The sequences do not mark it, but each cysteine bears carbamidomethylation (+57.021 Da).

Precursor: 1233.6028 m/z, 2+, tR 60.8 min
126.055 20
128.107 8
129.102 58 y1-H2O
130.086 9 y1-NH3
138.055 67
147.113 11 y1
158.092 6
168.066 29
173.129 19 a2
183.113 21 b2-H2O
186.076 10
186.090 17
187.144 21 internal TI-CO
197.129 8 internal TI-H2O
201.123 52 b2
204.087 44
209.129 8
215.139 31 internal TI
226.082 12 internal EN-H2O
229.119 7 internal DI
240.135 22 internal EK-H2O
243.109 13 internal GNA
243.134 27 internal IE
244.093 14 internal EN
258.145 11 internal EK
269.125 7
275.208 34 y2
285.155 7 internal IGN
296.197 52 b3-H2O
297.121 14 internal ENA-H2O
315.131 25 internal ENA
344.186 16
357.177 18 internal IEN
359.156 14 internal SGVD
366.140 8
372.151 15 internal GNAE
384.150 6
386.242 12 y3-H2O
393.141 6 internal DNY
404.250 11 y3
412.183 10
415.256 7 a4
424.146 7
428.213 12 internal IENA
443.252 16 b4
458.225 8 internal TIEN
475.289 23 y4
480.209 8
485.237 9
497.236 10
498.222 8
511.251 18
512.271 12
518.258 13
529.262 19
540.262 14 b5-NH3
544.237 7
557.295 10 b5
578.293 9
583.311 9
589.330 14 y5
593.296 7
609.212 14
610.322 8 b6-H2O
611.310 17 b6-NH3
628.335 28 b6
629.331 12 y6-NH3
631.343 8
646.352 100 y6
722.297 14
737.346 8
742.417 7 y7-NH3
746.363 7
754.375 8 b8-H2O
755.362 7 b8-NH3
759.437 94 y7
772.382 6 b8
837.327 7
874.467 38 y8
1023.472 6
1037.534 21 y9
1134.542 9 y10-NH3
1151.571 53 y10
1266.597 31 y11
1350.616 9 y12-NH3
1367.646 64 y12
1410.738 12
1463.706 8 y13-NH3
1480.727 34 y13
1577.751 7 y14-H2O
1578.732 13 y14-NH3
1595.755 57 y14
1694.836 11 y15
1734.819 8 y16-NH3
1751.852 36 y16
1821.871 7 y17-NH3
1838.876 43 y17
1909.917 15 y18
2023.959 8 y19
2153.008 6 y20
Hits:
  VTIENASGVDITDNYDIGNAEKK 99%
Modified residues: none | Calculated mass: 2465.1922 Da | Bonds covered: 21 of 22 | From protein: Protease complex-associated polypeptide (prcA, F7ITJ4) | Position in protein: 151-173 | Species: Treponema denticola | Order taken from the database: V1-T2

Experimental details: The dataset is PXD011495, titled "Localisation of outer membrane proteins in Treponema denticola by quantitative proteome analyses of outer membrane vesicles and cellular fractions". Sampled organism(s): Treponema denticola ATCC 35405. Sample details: strain: ATCC 35405. Peptides were generated by digestion with trypsin. MS2 spectra: HCD, acquired on Q Exactive.